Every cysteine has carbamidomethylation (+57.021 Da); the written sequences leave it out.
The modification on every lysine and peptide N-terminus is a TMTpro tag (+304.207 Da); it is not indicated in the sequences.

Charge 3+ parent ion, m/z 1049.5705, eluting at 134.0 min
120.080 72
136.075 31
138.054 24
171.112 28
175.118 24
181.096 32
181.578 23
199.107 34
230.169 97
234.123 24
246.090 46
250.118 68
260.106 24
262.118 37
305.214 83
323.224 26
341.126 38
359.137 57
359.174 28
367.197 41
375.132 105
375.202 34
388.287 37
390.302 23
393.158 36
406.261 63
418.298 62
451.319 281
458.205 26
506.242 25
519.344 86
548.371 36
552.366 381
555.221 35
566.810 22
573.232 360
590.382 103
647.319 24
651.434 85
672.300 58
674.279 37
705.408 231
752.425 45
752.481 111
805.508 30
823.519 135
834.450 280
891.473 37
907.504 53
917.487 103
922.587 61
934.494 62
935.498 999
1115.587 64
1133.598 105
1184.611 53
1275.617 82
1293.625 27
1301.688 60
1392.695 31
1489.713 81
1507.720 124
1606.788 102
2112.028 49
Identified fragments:
451.32 y(1)+ +K
552.37 y(2)+ +T
651.43 y(3)+ +V
752.48 y(4)+ +T
823.52 y(5)+ +A
922.59 y(6)+ +V
406.26 b(1)+ +T
519.34 b(2)+ +I
590.38 b(3)+ +A
705.41 b(4)+ +D
834.45 b(5)+ +E
935.50 b(6)+ +T
1133.60 b(8)+ +PT
1293.63 b(9)+ +C
1392.70 b(10)+ +V
1507.72 b(11)+ +D
1606.79 b(12)+ +V
2112.03 b(16)+
805.51 y(5)-H2O+
917.49 b(6)-H2O+
1115.59 b(8)-H2O+
1275.62 b(9)-H2O+
1489.71 b(11)-H2O+
907.50 a(6)+
171.11 int VA
181.10 int TP-H2O
199.11 int TP
234.12 int NF-CO
246.09 int MN
260.11 int CV
262.12 int NF
341.13 int PTC-H2O
359.14 int PTC
359.17 int LMN
375.13 int CVD
375.20 int NFL
393.16 int MNF
458.21 int PTCV
506.24 int LMNF
573.23 int PTCVD
672.30 int PTCVDV
120.08 immonium F
305.21 whole tag
Proposed sequence: TIADETPTCVDVLMNFLVATVTK
Certainty: secure, 99%
Lower-ranked matches: -
PTMs: only the fixed ones
Formula: C127[13C]14H234N28[15N]4O43S2
Calculated mass: 3145.6900 Da
Mass error: -0.1 ppm
Bond coverage: 18 of 22
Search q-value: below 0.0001
Protein: Exostosin-like 1 (Extl1, Q9JKV7)
Protein positions: 569-591
Organism: Mus musculus

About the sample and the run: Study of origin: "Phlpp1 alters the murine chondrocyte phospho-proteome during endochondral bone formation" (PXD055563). Organism(s): Mus musculus. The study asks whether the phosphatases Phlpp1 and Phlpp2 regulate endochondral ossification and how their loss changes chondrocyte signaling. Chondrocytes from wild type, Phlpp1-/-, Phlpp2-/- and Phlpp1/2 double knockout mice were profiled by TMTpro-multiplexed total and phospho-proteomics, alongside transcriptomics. Experimental condition: material: chondrocytes; extract: total protein (unenriched); fraction: 09. The proteins underwent trypsin digestion. Mass spectrometer used: Orbitrap Fusion Lumos.